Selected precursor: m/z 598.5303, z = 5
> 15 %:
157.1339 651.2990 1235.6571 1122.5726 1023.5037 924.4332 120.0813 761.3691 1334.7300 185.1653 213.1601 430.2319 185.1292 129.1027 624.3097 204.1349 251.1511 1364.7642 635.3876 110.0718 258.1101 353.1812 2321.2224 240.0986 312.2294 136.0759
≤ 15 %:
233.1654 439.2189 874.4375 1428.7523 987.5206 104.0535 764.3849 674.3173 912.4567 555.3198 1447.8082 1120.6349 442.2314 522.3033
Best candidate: AIEQLLSIMKDEGLIVLVVYHGHPEGK
Confidence in the match: very strong
Also possible: none found
PTMs: none | Elemental formula: C136H222N34O39S | Share of listed intensity explained: 72% | Bond coverage: 15 of 26 | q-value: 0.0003 | Neutral mass: 2987.615 Da | Order taken from the database: A1-I2, E3-Q4, S7-G13, G22-H23, P24-E25, G26-K27
Annotated peaks: 157.1339 -> a(2), 1235.6571 -> y(11), 1122.5726 -> y(10), 1023.5037 -> y(9), 924.4332 -> y(8), 761.3691 -> y(7), 1334.7300 -> y(12), 185.1653 -> internal-IV-CO, 213.1601 -> internal-IV, 430.2319 -> y(4), 185.1292 -> b(2), 129.1027 -> y(1)-H2O, 624.3097 -> y(6), 204.1349 -> y(2), 110.0718 -> Imm-H, 258.1101 -> internal-EQ, 2321.2224 -> y(21), 240.0986 -> internal-EQ-H2O, 312.2294 -> internal-VLV, 136.0759 -> Imm-Y, 1428.7523 -> b(13), 104.0535 -> Imm-M, 555.3198 -> b(5), 1447.8082 -> y(13), 442.2314 -> b(4)

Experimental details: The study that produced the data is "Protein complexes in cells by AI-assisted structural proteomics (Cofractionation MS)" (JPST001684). Source organism: Bacillus subtilis subsp. subtilis str. 168. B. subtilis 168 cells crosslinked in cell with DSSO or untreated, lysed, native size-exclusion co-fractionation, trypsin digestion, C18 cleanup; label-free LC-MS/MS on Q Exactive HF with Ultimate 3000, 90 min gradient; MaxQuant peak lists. Recorded for this sample: strain: 168. Digest: trypsin.